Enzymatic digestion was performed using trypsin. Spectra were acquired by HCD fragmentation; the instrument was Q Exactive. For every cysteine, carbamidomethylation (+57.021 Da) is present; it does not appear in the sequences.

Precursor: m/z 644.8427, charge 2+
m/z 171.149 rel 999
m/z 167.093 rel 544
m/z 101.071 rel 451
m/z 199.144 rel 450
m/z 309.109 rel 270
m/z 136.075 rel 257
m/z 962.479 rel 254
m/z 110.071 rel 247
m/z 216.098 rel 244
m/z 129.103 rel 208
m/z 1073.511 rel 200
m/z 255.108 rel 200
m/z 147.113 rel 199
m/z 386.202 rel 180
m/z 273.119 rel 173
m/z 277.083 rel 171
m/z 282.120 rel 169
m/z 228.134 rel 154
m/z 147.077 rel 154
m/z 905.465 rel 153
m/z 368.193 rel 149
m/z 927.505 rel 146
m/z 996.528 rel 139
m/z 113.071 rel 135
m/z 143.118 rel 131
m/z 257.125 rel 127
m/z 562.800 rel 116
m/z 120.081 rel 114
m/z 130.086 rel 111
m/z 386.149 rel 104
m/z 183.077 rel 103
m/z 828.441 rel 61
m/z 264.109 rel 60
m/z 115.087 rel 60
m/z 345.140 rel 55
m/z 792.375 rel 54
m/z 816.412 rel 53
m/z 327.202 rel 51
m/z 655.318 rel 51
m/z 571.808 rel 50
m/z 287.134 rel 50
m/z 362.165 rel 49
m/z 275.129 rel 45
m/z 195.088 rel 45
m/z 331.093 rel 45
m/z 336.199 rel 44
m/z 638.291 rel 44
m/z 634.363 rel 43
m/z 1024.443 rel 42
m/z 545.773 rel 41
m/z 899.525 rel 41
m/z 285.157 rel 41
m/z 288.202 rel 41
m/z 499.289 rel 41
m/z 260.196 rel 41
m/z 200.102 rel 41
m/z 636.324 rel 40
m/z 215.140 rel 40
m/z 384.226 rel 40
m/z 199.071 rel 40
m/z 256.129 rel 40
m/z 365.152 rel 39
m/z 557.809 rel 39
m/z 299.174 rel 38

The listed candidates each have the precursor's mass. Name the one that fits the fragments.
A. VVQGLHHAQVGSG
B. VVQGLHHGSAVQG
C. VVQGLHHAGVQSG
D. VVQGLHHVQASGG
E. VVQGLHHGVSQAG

Answer: E, VVQGLHHGVSQAG. Per candidate, the matched b and y ions number 9 for A, 10 for B, 9 for C, 9 for D and 14 for E.

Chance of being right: 99%
Annotation: {"y_2+": 147.077, "y_4+": 362.165, "y_7+": 655.318, "y_8+": 792.375, "y_9+": 905.465, "y_10+": 962.479, "y_11++": 545.773, "b_2+": 199.144, "b_3+": 327.202, "b_4+": 384.226, "b_6+": 634.363, "b_8+": 828.441, "b_9+": 927.505, "b_11++": 571.808, "y_3-H2O+": 257.125, "y_4-NH3+": 345.140, "y_7-NH3+": 638.291, "y_11-NH3+": 1073.511, "b_10-H2O+": 996.528, "b_11-H2O++": 562.800, "a_2+": 171.149, "a_9+": 899.525, "p-NH3++": 636.324, "internal HG-CO": 167.093, "internal HG": 195.088, "internal QA": 200.102, "internal SQ": 216.098, "internal VQ": 228.134, "internal VQG": 285.157, "internal SQA": 287.134, "internal QGL": 299.174, "internal VSQA": 386.202, "imm. Q": 101.071, "imm. H": 110.071}